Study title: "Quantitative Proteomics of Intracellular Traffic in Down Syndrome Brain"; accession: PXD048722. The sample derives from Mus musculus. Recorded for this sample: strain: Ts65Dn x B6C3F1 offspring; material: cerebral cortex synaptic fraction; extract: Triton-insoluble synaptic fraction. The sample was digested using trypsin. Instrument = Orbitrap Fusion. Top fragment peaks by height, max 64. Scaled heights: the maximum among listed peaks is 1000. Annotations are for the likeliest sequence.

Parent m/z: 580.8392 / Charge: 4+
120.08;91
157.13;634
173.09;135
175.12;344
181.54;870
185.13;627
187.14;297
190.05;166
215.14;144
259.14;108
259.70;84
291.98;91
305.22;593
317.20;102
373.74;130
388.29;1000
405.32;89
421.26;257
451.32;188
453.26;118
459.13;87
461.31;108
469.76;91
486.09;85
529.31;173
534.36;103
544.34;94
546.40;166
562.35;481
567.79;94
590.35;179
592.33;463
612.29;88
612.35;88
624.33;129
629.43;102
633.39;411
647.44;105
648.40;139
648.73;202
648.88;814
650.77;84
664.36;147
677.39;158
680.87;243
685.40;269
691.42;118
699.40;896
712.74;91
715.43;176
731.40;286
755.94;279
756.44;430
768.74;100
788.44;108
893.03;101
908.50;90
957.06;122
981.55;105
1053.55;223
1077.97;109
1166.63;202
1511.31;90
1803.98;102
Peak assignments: 175.12 -> y1 +R, 453.26 -> y8^2, 567.79 -> y10^2 +ND, 624.33 -> y11^2 +L, 680.87 -> y12^2 +I, 731.40 -> y13^2 +T, 712.74 -> y16^3 +EK[TMTpro]L, 185.13 -> b2 +LA, 373.74 -> b4^2 +EK[TMTpro], 893.03 -> b14^2, 259.14 -> y2-NH3, 529.31 -> y5-CH4SO, 685.40 -> y7-CH4SO, 421.26 -> y8-CH4SO^2, 592.33 -> y11-CH4SO^2, 648.88 -> y12-CH4SO^2, 699.40 -> y13-CH4SO^2, 157.13 -> a2, 305.22 -> intact tag
Call: LAEK[TMTpro]LTILNDRGVGM[Oxidation]LTR, 99%
Modifications: a TMTpro tag on K4 and oxidation on M15; Theoretical neutral mass: 2319.3269 Da; Error: +0.3 ppm; Matched intensity: 43%; From protein: Nck-associated protein 1 (Nckap1, P28660); Residues: 13-30; Order not fixed by the main ion series: L1-A2, E3-K4, N9-D10, R11-G14, M15-T17